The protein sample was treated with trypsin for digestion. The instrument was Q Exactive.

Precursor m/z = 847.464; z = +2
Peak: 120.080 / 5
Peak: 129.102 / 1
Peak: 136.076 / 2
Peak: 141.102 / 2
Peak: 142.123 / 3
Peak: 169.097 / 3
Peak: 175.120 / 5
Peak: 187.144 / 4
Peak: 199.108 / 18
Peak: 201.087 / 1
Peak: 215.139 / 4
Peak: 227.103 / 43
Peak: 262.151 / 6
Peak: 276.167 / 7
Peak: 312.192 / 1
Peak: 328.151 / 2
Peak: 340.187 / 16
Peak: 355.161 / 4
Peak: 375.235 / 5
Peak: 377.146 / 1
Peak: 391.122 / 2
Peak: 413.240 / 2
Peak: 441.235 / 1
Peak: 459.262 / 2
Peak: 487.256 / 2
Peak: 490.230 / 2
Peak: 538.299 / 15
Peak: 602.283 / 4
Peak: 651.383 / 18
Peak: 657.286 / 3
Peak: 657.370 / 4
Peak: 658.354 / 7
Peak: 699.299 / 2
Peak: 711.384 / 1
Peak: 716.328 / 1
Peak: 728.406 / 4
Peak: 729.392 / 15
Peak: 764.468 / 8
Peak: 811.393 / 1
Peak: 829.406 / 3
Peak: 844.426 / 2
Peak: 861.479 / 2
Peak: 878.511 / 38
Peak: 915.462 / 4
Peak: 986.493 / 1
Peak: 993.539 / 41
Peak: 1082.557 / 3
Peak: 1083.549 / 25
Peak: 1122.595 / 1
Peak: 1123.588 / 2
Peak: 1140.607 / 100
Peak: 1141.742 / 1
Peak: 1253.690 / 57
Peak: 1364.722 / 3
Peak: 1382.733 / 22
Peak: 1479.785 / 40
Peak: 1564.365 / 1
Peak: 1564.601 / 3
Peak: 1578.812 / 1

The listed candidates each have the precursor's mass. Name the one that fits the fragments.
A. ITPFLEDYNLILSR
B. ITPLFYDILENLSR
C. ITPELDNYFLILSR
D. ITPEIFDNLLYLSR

Answer: D

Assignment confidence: secure, 99%
Identified fragments: immonium F at 120.080, immonium Y at 136.076, y1 at 175.120, a2 at 187.144, TP internal at 199.108, b2 at 215.139, PE internal at 227.103, y2 at 262.151, b3 at 312.192, TPE internal at 328.151, PEI internal at 340.187, y3 at 375.235, FDN internal at 377.146, a4 at 413.240, b4 at 441.235, PEIF internal at 487.256, IFDN internal at 490.230, y4 at 538.299, PEIFD internal at 602.283, y5 at 651.383, PEIFDN internal at 716.328, y6 at 764.468, y7-17 at 861.479, y7 at 878.511, y8 at 993.539, y9-18 at 1122.595, y9-17 at 1123.588, y9 at 1140.607, y10 at 1253.690, y11-18 at 1364.722, y11 at 1382.733, y12 at 1479.785